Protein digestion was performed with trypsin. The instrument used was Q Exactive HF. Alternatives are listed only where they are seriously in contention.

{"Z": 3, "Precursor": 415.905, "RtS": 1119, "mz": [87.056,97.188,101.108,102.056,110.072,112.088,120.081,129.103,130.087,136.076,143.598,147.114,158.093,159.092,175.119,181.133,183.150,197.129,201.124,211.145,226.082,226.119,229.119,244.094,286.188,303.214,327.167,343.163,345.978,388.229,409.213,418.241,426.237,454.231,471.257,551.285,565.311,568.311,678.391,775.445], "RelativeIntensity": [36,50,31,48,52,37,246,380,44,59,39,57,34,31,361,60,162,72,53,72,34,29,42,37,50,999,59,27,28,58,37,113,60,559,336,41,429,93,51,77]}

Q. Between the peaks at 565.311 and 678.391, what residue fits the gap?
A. Observed difference: 113.080. Matching residue: leucine or isoleucine (L/I). Residue mass: 113.084.

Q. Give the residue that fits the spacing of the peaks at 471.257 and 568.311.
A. The residue matching the gap of 97.054 is proline (P), residue mass 97.053.

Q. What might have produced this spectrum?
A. KVENPLFDKR
Estimated confidence: confident

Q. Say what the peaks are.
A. 303.214 [y2], 454.231 [b4-NH3], 565.311 [y4], 175.119 [y1], 471.257 [b4], 120.081 [imm. F], 418.241 [y3], 568.311 [b5], 775.445 [y6], 211.145 [b2-NH3], 388.229 [y6²⁺], 201.124 [internal VE-CO], 678.391 [y5], 286.188 [y2-NH3], 102.056 [imm. E], 229.119 [internal VE], 551.285 [b5-NH3], 143.598 [y2-NH3²⁺], 244.094 [internal EN], 112.088 [imm. R-NH3], 87.056 [imm. N], 158.093 [y1-NH3], 226.082 [internal EN-H2O], 101.108 [a1], 343.163 [internal VEN]

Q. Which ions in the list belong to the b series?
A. b4 and b5.

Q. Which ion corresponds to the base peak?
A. m/z 303.214 is assigned as y2, that is, the last 2 residues (KR), charge 1+.

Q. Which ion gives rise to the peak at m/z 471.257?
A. Peak m/z 471.257 -> b4: the first 4 residues (KVEN), charge 1+.

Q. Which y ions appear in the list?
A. y1, y2, y3, y4, y5 and y6.